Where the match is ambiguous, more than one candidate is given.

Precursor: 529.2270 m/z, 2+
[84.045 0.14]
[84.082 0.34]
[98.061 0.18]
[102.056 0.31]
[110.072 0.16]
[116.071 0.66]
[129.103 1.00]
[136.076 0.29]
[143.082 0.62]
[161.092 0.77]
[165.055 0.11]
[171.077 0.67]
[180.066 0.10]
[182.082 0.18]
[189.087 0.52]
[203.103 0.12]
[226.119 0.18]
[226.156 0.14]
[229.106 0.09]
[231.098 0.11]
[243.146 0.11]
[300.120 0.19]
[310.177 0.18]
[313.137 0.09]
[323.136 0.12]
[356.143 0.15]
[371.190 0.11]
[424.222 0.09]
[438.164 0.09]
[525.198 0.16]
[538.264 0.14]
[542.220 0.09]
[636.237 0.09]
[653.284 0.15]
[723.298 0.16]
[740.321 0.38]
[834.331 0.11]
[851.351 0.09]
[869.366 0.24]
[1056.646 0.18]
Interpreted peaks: 182.082: y1, 310.177: y2, 424.222: y3, 538.264: y4, 653.284: y5, 740.321: y6, 869.366: y7, 189.087: b2, 723.298: y6-NH3, 851.351: y7-H2O, 171.077: b2-H2O, 300.120: b3-H2O, 161.092: a2, 203.103: int(TE-CO), 231.098: int(TE), 243.146: int(NK), 84.045: immonium E-H2O, 84.082: immonium K-NH3, 102.056: immonium E, 136.076: immonium Y
Best candidate: STESDNNKY (0.99)
Modified residues: none
Calculated mass: 1056.4360 Da
Bonds covered: 7 of 8
Measured neutral mass: 1056.439 Da
Stretches of unproven order: S1-T2

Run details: Sample: Homo sapiens. Sample details: extract: MHC class I immunoprecipitated peptides. The workflow contained no protease digestion step. Source instrument: orbitrap.